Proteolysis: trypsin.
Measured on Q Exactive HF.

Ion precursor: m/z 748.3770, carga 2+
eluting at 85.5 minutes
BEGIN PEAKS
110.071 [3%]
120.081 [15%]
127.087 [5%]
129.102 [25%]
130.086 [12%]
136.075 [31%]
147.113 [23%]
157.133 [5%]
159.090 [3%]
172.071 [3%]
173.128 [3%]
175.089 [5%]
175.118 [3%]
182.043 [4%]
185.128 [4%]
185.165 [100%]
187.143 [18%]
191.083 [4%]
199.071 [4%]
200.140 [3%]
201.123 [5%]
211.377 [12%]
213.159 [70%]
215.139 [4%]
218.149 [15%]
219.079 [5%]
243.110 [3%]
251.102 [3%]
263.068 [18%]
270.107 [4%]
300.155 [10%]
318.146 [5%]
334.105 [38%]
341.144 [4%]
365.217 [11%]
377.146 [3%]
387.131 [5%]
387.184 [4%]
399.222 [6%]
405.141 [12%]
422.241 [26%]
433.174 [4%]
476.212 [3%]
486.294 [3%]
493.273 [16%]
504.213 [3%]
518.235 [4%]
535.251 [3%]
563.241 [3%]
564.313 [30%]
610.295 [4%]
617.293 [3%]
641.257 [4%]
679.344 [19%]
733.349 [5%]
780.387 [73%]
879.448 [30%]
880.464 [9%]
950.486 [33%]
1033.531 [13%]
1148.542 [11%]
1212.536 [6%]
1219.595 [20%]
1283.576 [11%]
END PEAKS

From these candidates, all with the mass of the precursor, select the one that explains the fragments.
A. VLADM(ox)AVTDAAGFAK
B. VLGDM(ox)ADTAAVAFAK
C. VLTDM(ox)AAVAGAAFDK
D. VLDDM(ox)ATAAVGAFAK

Option: A; peptide: VLADM(ox)AVTDAAGFAK. Matches among the b and y ions: 15 for A, 5 for B, 4 for C and 6 for D.

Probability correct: 0.99
Labelled peaks: 147.113 -> y1, 218.149 -> y2, 365.217 -> y3, 422.241 -> y4, 493.273 -> y5, 564.313 -> y6, 679.344 -> y7, 780.387 -> y8, 879.448 -> y9, 950.486 -> y10, 1212.536 -> y12, 1283.576 -> y13, 213.159 -> b2, 399.222 -> b4, 617.293 -> b6, 129.102 -> y1-H2O, 130.086 -> y1-NH3, 200.140 -> y2-H2O, 201.123 -> y2-NH3, 1033.531 -> y11-CH4SO, 1219.595 -> y13-CH4SO, 185.165 -> a2, 157.133 -> LA-CO internal, 185.128 -> LA internal, 191.083 -> M(ox)A-CO internal, 219.079 -> M(ox)A internal, 263.068 -> DM(ox) internal, 300.155 -> LAD internal, 318.146 -> M(ox)AV internal, 334.105 -> ADM(ox) internal, 387.184 -> AVTD internal, 405.141 -> ADM(ox)A internal, 433.174 -> DM(ox)AV internal, 120.081 -> immonium F